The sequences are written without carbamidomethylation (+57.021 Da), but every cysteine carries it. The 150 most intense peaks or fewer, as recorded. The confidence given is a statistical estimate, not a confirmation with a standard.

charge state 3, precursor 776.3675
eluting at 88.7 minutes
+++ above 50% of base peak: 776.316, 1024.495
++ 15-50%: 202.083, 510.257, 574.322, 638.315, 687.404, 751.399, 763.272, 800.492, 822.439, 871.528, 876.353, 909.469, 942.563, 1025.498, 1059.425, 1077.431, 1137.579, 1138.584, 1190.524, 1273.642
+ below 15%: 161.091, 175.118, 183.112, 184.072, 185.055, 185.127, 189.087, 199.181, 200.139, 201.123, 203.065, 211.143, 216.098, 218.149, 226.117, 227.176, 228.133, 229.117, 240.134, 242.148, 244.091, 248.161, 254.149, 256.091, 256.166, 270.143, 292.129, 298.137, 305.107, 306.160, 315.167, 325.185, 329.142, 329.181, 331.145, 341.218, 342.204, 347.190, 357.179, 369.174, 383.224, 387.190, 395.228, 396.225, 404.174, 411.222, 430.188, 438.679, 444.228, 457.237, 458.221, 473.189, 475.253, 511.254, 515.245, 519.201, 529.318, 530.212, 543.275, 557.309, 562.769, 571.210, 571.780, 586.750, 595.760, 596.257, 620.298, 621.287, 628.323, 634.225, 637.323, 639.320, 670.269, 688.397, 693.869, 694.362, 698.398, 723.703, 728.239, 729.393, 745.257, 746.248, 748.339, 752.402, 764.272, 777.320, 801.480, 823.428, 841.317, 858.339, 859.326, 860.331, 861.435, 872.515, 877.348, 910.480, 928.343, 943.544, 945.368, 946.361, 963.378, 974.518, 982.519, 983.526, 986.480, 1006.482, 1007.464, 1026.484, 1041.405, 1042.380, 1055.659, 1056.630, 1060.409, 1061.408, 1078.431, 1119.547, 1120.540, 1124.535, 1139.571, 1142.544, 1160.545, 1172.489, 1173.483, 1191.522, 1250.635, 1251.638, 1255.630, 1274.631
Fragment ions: [(161.091, "a2"), (183.112, "internal-LS-H2O"), (184.072, "internal-SN-H2O"), (185.055, "internal-DS-H2O"), (185.127, "internal-AL"), (189.087, "b2"), (199.181, "internal-LL-CO"), (200.139, "internal-NL-CO"), (201.123, "internal-LS"), (202.083, "internal-SN"), (203.065, "internal-DS"), (216.098, "internal-NT"), (227.176, "internal-LL"), (228.133, "internal-NL"), (229.117, "internal-LD"), (242.148, "internal-LQ"), (244.091, "internal-QD"), (248.161, "y2"), (315.167, "internal-LSN"), (341.218, "internal-NLL"), (342.204, "internal-LLD"), (357.179, "internal-LQD"), (387.190, "internal-LDSA"), (395.228, "y3"), (404.174, "b4"), (473.189, "internal-DDEL"), (510.257, "y4"), (519.201, "b5"), (620.298, "y5-H2O"), (621.287, "y5-NH3"), (634.225, "b6"), (638.315, "y5"), (639.320, "y5+i"), (745.257, "b7-H2O"), (746.248, "b7-NH3"), (751.399, "y6"), (752.402, "y6+i"), (763.272, "b7"), (764.272, "b7+i"), (822.439, "y7"), (858.339, "b8-H2O"), (859.326, "b8-NH3"), (860.331, "b8-NH3+i"), (876.353, "b8"), (877.348, "b8+i"), (909.469, "y8"), (945.368, "b9-H2O"), (963.378, "b9"), (1006.482, "y9-H2O"), (1007.464, "y9-NH3"), (1024.495, "y9"), (1025.498, "y9+i"), (1059.425, "b10-H2O"), (1060.409, "b10-NH3"), (1061.408, "b10-NH3+i"), (1077.431, "b10"), (1078.431, "b10+i"), (1137.579, "y10"), (1138.584, "y10+i"), (1172.489, "b11-H2O"), (1173.483, "b11-NH3"), (1190.524, "b11"), (1191.522, "b11+i")]
Best hit: TSNTDDELSNLLDSALQDFTK
How sure: 99%
Modified residues: none
Elemental formula: C97H155N25O41
Calculated monoisotopic mass: 2326.0812 Da
Precursor mass error: -0.2 ppm
Cleavages seen: 17 of 20
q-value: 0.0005
Source protein: Peroxin-19 (PSYICH_LOCUS5005, A0A9P0GBZ2)
Protein positions: 11-31
Organism: Psylliodes chrysocephalus
Neutral mass: 2326.081 Da

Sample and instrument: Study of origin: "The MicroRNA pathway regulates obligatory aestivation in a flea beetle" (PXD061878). Species sampled: Psylliodes chrysocephalus. Conditions of this sample: material: whole body, adult females (pool of 4). Digestion was done with trypsin. Acquisition details: instrument Q Exactive, fragmentation HCD.